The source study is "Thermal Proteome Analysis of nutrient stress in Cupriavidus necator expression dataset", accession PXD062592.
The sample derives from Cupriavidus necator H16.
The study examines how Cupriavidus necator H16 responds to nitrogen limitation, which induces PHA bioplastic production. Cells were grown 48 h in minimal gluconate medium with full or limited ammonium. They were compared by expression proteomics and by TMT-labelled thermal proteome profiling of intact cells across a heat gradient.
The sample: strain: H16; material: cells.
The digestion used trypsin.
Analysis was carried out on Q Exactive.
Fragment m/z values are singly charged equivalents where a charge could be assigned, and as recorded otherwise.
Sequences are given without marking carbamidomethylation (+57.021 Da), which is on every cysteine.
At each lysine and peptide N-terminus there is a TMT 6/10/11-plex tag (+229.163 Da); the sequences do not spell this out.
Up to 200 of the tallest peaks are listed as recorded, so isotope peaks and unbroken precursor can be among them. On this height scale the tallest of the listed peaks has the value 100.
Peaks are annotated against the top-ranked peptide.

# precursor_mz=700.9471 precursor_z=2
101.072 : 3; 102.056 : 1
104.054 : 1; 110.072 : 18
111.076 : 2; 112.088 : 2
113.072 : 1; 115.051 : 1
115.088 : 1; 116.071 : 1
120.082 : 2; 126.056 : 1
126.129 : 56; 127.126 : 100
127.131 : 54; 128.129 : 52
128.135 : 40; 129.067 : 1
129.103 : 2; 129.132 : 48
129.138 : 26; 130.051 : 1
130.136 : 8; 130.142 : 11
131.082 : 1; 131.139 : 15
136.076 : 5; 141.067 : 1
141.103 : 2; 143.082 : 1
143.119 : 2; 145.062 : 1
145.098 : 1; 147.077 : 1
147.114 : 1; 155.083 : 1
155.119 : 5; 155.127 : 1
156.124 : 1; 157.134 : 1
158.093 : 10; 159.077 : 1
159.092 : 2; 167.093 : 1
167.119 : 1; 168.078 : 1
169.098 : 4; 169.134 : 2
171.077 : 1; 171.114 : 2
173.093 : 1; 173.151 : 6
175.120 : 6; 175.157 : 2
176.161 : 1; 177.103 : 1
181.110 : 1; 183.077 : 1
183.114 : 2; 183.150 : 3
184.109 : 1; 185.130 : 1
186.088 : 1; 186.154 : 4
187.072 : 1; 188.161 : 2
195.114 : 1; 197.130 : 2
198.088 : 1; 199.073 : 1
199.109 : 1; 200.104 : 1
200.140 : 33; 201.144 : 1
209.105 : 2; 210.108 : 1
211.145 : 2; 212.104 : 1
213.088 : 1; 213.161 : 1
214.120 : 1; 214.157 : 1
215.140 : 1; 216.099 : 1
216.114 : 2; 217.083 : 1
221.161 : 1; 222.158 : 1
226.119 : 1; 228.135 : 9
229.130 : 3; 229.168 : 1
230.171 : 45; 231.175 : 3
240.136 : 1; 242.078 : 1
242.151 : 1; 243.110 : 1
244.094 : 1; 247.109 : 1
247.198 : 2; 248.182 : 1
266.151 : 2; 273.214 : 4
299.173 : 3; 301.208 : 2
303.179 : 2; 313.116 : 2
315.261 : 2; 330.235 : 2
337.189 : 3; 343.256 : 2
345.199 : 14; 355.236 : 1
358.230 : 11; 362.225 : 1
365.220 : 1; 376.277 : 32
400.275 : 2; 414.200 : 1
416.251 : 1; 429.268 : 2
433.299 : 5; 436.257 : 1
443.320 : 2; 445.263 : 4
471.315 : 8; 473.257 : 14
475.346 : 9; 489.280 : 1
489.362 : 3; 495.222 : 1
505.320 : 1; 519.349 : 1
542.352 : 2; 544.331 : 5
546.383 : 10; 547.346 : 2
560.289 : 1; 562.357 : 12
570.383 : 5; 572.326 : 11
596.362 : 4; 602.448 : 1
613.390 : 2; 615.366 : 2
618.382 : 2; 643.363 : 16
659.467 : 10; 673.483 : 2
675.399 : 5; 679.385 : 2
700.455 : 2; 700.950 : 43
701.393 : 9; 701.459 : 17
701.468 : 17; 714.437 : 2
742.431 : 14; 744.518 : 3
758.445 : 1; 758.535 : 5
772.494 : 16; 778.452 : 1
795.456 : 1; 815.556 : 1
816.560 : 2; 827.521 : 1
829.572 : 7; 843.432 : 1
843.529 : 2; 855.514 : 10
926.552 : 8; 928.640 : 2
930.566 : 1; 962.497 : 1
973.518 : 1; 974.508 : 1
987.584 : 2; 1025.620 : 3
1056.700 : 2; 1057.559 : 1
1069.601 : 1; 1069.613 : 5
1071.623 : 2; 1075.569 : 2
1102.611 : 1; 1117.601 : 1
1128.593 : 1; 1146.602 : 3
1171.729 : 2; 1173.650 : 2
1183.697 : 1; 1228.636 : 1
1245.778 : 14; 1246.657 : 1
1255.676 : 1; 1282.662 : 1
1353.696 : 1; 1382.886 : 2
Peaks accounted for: imm. Q at 101.072, reporter at 126.129, reporter at 127.126, reporter at 127.131, reporter at 128.129, reporter at 128.135, reporter at 129.132, reporter at 129.138, reporter at 130.136, reporter at 130.142, reporter at 131.139, intact tag at 230.171, intact tag isotope at 231.175, QVA internal at 299.173, y4++ at 330.235, b1+ at 345.199, AVLA internal at 355.236, y1+ at 376.277, a2+ at 445.263, b2+ at 473.257, y2+ at 475.346, a3+ at 544.331, y3+ at 546.383, b3+ at 572.326, a4+ at 615.366, b4+ at 643.363, y4+ at 659.467, p++ at 700.950, a5+ at 714.437, b5+ at 742.431, y5+ at 758.535, a6+ at 827.521, y6+ at 829.572, b6+ at 855.514, b7+ at 926.552, y7+ at 928.640, b8+ at 1025.620, y8+ at 1056.700
Proposed sequence: DQVAVLAVK
Estimated probability: 0.99
Modified residues: only the fixed ones
Monoisotopic mass: 1399.8804 Da
Precursor error: -0.6 ppm
Matched intensity: 63%
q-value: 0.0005
Source protein: ATP synthase subunit b (atpF, Q0K5M3)
Protein's organism: Cupriavidus necator
Order not fixed by the main ion series: none